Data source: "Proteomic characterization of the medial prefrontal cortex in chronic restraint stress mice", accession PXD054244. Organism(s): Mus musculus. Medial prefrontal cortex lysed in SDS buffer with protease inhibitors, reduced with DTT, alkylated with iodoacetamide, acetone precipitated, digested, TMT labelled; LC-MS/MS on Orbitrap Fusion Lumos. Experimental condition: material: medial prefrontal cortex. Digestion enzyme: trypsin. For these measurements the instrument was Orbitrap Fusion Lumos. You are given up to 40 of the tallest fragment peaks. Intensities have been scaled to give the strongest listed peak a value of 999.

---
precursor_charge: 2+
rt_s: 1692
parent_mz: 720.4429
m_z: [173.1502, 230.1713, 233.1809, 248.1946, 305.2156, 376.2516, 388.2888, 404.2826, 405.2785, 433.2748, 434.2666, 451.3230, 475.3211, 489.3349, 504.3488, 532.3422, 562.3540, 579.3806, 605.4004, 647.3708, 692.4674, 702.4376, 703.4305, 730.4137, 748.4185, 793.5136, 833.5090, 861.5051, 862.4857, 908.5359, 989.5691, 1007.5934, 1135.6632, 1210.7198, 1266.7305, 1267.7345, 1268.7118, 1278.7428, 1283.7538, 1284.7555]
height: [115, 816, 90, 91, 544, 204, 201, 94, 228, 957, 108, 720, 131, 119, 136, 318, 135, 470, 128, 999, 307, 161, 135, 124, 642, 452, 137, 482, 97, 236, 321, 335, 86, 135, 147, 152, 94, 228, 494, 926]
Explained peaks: 451.3230 is y(1)+; 579.3806 is y(2)+; 692.4674 is y(3)+; 793.5136 is y(4)+; 908.5359 is y(5)+; 433.2748 is b(1)+; 532.3422 is b(2)+; 647.3708 is b(3)+; 748.4185 is b(4)+; 861.5051 is b(5)+; 989.5691 is b(6)+; 562.3540 is y(2)-NH3+; 730.4137 is b(4)-H2O+; 405.2785 is a(1)+; 504.3488 is a(2)+; 833.5090 is a(5)+; 305.2156 is intact tag
Peptide call: (+304.21)-QVDTLQK(+304.21) (99%)
Calculated monoisotopic mass: 1438.8641 Da | Precursor error: +5.0 ppm | Intensity explained: 59% | Backbone bonds with an ion: 6 of 6 | Taxon: Mus musculus | Neutral mass: 1438.871 Da